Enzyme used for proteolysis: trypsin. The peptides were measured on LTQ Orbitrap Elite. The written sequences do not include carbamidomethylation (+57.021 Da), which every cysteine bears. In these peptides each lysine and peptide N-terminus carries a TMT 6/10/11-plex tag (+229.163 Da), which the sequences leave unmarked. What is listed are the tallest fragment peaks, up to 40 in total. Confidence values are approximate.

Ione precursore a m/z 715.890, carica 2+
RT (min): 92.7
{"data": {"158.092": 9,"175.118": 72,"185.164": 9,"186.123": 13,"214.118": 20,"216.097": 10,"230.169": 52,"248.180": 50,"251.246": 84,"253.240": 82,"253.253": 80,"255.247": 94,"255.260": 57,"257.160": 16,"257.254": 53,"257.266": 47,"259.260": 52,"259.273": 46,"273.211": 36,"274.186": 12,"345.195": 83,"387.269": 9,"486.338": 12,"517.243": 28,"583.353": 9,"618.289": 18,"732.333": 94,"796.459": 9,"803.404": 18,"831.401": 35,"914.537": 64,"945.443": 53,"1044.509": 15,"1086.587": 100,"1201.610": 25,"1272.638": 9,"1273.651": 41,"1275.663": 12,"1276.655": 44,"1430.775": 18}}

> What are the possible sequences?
{"N[Deamidated]GDTNVNVIVR": 0.99}

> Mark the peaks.
ion	m/z
y1-NH3	158.092
y1	175.118
int NV-CO	186.123
int NV	214.118
int TN	216.097
tag ion	230.169
y2-NH3	257.160
y2	274.186
b1	345.195
y3	387.269
y4	486.338
b3	517.243
y5-NH3	583.353
b4	618.289
b5	732.333
y7-NH3	796.459
a6	803.404
b6	831.401
y8	914.537
b7	945.443
b8	1044.509
y10	1086.587
precursor	1430.775

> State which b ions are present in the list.
b1, b3, b4, b5, b6, b7 and b8.